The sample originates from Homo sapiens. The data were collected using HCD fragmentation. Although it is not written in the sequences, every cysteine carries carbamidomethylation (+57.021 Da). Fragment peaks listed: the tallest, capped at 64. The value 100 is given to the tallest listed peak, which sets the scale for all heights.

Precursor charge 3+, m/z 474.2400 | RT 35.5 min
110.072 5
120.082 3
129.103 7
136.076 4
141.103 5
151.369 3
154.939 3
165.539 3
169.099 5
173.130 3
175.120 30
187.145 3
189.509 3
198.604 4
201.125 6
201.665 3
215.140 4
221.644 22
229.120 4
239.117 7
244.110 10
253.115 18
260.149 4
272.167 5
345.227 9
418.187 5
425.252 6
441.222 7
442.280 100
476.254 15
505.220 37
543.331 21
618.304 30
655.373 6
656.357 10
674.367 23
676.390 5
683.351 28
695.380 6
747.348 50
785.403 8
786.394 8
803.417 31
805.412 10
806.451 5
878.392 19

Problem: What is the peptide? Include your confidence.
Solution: RM[Oxidation]NSLEMTPAVR, probability 0.90

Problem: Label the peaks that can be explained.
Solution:
ion	m/z
y1	175.120
y3	345.227
y4	442.280
y4++	221.644
y5	543.331
y5++	272.167
y6	674.367
y7	803.417
b3	418.187
b4	505.220
b4++	253.115
b5	618.304
b6	747.348
b7	878.392
y4-NH3	425.252
y6-H2O	656.357
y7-H2O	785.403
y7-NH3	786.394
b4-CH4SO	441.222
b4-H2O++	244.110
b6-CH4SO	683.351
PA-CO internal	141.103
PA internal	169.099
SL-CO internal	173.130
SL internal	201.125

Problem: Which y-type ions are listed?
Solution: y1, y3, y4, y5, y6 and y7.

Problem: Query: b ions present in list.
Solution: b3, b4, b5, b6 and b7.

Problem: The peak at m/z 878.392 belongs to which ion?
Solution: The peak at m/z 878.392 is the ion b7, which here means the first 7 residues (RMNSLEM), charge 1+.

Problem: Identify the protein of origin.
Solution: Heme oxygenase 1 (HMOX1, P09601), residues 185 to 196.